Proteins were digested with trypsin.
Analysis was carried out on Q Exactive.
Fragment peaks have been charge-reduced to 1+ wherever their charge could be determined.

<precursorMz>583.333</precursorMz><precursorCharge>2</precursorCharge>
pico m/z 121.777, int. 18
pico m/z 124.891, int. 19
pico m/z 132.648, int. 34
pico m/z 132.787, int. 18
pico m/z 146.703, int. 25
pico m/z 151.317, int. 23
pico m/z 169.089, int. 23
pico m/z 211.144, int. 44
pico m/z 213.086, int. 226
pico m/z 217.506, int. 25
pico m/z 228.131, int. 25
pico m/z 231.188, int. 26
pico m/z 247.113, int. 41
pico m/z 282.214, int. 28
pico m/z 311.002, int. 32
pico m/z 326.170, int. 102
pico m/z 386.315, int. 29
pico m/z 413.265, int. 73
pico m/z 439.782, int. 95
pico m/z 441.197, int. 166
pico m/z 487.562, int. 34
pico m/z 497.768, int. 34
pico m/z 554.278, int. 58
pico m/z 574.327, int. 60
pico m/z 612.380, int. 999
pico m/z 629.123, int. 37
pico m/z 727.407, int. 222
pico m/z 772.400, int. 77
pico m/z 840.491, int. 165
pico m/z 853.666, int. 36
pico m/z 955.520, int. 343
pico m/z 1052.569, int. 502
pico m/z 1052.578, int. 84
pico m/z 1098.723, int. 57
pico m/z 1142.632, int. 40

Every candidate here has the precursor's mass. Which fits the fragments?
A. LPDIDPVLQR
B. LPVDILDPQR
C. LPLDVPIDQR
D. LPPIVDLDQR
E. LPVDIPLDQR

A = LPDIDPVLQR. A count of matched b and y ions gives 8 for A, 3 for B, 4 for C, 3 for D and 3 for E.

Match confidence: 99%
Matched peaks: 211.14 b(2), 213.09 internal PD, 326.17 b(3), 441.20 internal PDID, 554.28 b(5), 574.33 precursor-H2O++, 612.38 y(5), 727.41 y(6), 840.49 y(7), 955.52 y(8), 1052.58 y(9)